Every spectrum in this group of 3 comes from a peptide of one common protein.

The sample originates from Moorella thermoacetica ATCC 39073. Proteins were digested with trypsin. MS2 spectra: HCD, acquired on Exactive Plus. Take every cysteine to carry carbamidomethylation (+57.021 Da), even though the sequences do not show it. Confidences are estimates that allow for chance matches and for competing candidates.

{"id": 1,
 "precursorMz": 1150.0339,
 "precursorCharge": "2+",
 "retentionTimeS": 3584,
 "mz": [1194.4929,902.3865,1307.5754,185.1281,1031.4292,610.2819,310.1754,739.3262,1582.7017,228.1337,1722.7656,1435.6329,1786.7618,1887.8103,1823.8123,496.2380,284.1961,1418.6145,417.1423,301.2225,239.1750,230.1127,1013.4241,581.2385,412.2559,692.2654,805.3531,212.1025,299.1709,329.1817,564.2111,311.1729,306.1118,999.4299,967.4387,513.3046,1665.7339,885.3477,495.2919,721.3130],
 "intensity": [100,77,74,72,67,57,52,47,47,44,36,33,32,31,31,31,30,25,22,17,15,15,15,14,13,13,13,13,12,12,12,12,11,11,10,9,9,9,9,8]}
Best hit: LAVQTGM(+15.99)FQLYEYENGEYK - 99%
Fragment annotation: 185.1281 is b2; 212.1025 is int QT-H2O; 228.1337 is int VQ; 230.1127 is int QT; 284.1961 is b3; 299.1709 is int AVQ; 306.1118 is int TGM(+15.99); 310.1754 is y2; 311.1729 is int VQT-H2O; 329.1817 is int VQT; 412.2559 is b4; 495.2919 is b5-H2O; 496.2380 is y4; 513.3046 is b5; 610.2819 is y5; 721.3130 is y6-H2O; 739.3262 is y6; 902.3865 is y7; 999.4299 is y16-H2O^2+; 1013.4241 is y8-H2O; 1031.4292 is y8; 1194.4929 is y9; 1307.5754 is y10; 1418.6145 is y11-NH3; 1435.6329 is y11; 1582.7017 is y12; 1665.7339 is y13-CH4SO; 1722.7656 is y14-CH4SO; 1786.7618 is y14; 1823.8123 is y15-CH4SO; 1887.8103 is y15

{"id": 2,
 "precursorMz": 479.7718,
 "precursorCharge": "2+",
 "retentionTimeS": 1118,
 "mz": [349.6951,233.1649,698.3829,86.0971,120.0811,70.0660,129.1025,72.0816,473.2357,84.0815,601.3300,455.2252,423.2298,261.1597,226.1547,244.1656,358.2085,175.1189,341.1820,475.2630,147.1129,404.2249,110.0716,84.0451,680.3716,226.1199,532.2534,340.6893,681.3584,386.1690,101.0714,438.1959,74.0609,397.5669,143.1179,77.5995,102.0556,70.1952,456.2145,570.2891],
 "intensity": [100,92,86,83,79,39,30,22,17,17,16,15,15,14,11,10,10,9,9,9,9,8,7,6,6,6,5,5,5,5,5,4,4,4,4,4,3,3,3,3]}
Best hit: LFPKDNPK - 99%
Fragment annotation: 70.0660 is P immonium; 84.0815 is K-NH3 immonium; 86.0971 is L/I immonium; 120.0811 is F immonium; 129.1025 is y1-H2O; 147.1129 is y1; 226.1547 is y2-H2O; 233.1649 is a2; 244.1656 is y2; 261.1597 is b2; 340.6893 is y6-H2O^2+; 341.1820 is y3-NH3; 349.6951 is y6^2+; 358.2085 is b3; 423.2298 is y7^2+; 455.2252 is y4-H2O; 473.2357 is y4; 601.3300 is b5; 680.3716 is y6-H2O; 681.3584 is y6-NH3; 698.3829 is y6

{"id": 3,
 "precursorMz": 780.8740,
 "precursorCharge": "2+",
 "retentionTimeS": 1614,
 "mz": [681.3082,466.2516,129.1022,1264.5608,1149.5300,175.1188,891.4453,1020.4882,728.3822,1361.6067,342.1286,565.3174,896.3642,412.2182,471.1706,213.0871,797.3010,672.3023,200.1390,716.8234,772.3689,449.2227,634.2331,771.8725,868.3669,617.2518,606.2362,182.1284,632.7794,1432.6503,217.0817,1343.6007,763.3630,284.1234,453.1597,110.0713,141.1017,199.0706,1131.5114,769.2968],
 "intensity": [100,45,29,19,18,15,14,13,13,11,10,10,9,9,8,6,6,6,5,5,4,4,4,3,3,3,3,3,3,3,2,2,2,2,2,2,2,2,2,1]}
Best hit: KAPDEEYYVPGHR - 99%
Fragment annotation: 110.0713 is H immonium; 175.1188 is y1; 182.1284 is b2-H2O; 200.1390 is b2; 213.0871 is int PD; 284.1234 is int APD; 342.1286 is int PDE; 412.2182 is b4; 449.2227 is y4-NH3; 466.2516 is y4; 471.1706 is int PDEE; 565.3174 is y5; 632.7794 is y10^2+; 634.2331 is int PDEEY; 672.3023 is y11-H2O^2+; 681.3082 is y11^2+; 716.8234 is y12^2+; 728.3822 is y6; 771.8725 is prec-H2O^2+; 772.3689 is prec-H2O^2+ iso1; 797.3010 is int PDEEYY; 891.4453 is y7; 1020.4882 is y8; 1131.5114 is y9-H2O; 1149.5300 is y9; 1264.5608 is y10; 1343.6007 is y11-H2O; 1361.6067 is y11; 1432.6503 is y12

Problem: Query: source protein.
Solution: Oxalate oxidoreductase subunit beta (Moth_1591, Q2RI42).

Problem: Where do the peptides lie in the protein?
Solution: KAPDEEYYVPGHR (10-22), LFPKDNPK (173-180), LAVQTGMFQLYEYENGEYK (242-260).

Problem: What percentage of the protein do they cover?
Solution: 13% of the protein: 40 of 314 residues.